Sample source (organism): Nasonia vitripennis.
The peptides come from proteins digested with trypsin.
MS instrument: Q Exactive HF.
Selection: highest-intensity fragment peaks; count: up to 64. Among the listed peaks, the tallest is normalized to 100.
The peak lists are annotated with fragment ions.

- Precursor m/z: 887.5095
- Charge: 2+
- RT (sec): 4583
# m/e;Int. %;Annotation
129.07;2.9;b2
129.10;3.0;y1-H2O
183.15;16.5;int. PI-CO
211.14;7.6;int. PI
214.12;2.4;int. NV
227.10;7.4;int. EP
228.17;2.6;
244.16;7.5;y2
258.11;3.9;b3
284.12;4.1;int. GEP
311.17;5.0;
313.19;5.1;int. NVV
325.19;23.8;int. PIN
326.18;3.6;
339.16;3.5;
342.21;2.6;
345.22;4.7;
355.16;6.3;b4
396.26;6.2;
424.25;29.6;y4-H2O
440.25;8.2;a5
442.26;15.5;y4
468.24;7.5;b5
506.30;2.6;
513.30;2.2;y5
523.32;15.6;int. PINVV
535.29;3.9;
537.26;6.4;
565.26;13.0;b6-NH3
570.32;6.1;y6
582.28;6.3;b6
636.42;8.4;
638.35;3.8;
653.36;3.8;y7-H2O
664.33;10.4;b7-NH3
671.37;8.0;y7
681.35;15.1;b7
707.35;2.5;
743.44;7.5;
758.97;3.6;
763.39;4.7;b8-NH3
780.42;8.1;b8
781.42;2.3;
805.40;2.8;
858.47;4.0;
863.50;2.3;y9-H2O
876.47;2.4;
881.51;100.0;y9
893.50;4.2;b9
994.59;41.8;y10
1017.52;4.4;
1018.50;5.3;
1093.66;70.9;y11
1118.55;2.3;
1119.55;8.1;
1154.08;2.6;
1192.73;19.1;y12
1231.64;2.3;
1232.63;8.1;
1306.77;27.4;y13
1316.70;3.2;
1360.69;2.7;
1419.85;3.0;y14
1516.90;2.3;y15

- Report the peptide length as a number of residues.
  The peptide is 18 residues long.

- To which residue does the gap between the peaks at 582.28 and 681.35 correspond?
  Gap of 99.07 observed, consistent with residue mass 99.07 for valine (V).

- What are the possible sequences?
  AGEPINVVIPITGAPTPK (0.99)

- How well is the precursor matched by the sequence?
  Calc. m/z 887.5091, error +0.5 ppm.

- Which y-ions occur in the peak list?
  y2, y4, y5, y6, y7, y9, y10, y11, y12, y13, y14 and y15.

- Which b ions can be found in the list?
  b2, b3, b4, b5, b6, b7, b8 and b9.